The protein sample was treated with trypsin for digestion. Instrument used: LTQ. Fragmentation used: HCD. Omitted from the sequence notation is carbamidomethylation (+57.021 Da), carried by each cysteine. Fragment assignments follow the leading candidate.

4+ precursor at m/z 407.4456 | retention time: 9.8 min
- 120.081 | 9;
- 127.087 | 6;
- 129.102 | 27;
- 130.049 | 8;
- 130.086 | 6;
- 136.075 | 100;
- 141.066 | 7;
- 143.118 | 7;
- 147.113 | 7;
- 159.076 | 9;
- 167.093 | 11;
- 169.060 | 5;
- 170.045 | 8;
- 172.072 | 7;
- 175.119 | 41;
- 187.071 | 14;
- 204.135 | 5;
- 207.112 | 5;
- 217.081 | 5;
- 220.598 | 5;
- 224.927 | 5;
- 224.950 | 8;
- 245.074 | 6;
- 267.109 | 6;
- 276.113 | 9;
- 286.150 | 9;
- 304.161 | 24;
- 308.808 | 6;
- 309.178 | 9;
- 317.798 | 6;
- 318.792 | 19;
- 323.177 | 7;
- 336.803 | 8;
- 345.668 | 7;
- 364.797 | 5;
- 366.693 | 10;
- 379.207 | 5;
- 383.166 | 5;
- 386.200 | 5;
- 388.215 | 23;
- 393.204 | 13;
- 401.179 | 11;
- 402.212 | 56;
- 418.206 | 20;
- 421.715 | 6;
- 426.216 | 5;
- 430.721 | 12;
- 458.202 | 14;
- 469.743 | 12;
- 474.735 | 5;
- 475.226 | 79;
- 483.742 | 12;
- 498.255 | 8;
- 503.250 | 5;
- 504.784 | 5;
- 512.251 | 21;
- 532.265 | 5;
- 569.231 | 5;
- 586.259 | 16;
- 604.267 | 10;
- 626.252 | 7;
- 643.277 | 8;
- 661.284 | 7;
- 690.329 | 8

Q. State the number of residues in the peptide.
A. 14 residues long.

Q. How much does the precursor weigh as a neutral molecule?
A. 1625.753 Da, where the mass equals 4 times (m/z − 1.00728).

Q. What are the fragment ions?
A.
y(1) +R: 175.119
y(2) +E: 304.161
y(3) +N: 418.206
y(4) +G: 475.226
y(5) +E: 604.267
y(6) +G: 661.284
b(4): 532.265
b(5)++ +I: 323.177
b(6)++ +S: 366.693
b(7)++ +A: 402.212
b(8)++ +Y: 483.742
b(9)++ +G: 512.251
y(2)-H2O: 286.150
y(3)-NH3: 401.179
y(4)-NH3: 458.202
y(5)-H2O: 586.259
y(6)-H2O: 643.277
b(7)-H2O++: 393.204
b(8)-H2O++: 474.735
b(9)-H2O++: 503.250
internal-SA-H2O: 141.066
internal-SA: 159.076
internal-GE-H2O: 169.060
internal-GN: 172.072
internal-GE: 187.071
internal-EH: 267.109
Imm-Y: 136.075

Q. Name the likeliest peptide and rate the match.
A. HKEHISAYGEGNER (secure)